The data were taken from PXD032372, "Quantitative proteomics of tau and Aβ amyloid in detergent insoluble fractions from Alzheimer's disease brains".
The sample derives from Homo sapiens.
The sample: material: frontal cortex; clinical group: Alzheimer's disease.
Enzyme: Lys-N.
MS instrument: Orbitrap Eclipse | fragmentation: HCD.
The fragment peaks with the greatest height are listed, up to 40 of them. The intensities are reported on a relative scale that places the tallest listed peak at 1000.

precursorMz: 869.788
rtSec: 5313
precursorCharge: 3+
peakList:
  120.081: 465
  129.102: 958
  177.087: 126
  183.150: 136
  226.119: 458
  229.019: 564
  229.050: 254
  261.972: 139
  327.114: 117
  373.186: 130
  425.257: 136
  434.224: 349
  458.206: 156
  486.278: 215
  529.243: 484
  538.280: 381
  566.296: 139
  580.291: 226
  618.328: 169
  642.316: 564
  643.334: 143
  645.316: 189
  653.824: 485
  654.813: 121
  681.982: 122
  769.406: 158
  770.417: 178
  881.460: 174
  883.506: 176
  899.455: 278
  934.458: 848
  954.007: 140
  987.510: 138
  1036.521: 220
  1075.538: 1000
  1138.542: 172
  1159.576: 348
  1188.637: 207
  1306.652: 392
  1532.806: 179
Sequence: KLGYAGNTEPQFIIPSC[+57.0215]IAIKESA [highly likely]
Formula: C117H187N29O36S
Calculated mass: 2606.3414 Da
Assignments:
120.08	Imm-F
177.09	y2
226.12	int. PQ
373.19	int. PQF
434.22	y4
458.21	int. IPSC[+57.0215]
529.24	int. PSC[+57.0215]IA
538.28	y10++
580.29	b11++
645.32	b12-NH3++
653.82	b12++
934.46	b9
1075.54	y10
1159.58	b11
1188.64	y11
1306.65	b12
1532.81	b14